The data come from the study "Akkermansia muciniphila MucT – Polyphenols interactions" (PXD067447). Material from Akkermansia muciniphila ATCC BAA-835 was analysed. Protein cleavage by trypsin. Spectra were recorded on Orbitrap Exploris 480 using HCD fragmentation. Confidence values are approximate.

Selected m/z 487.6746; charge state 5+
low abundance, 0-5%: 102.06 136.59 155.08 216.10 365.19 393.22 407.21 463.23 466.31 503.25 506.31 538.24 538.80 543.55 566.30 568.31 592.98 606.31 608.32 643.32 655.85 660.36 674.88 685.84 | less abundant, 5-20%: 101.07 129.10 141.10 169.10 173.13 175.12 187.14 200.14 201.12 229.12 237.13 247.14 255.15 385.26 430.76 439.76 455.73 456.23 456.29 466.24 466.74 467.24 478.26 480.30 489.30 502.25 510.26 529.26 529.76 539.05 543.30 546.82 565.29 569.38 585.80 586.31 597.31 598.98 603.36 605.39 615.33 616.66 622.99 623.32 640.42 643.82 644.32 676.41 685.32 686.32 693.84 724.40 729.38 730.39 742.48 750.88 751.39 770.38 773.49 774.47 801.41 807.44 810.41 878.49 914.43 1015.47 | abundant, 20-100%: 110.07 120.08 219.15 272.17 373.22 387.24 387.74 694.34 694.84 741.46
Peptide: FVEALHQHGPLLDVHTALAIPR - 0.99
Modified residues: none
Formula: C112H176N32O29
Error: +3.5 ppm
From protein: GTP cyclohydrolase FolE2 (folE2, B2ULP4)
Protein's organism: Akkermansia muciniphila
Fragment annotation: 120.08 is imm(F), 272.17 is y2+, 110.07 is imm(H), 219.15 is a2+, 741.46 is y7+, 456.29 is y4+, 175.12 is y1+, 640.42 is y6+, 569.38 is y5+, 247.14 is b2+, 510.26 is b9++, 729.38 is b13++, 385.26 is y3+, 439.76 is y8++, 101.07 is imm(Q), 255.15 is y2-NH3+, 430.76 is y8-H2O++, 603.36 is y11++, 480.30 is y9-H2O++, 489.30 is y9++, 615.33 is b11++, 546.82 is y10++, 598.98 is b16+++, 660.36 is b18+++, 102.06 is imm(E), 136.59 is y2++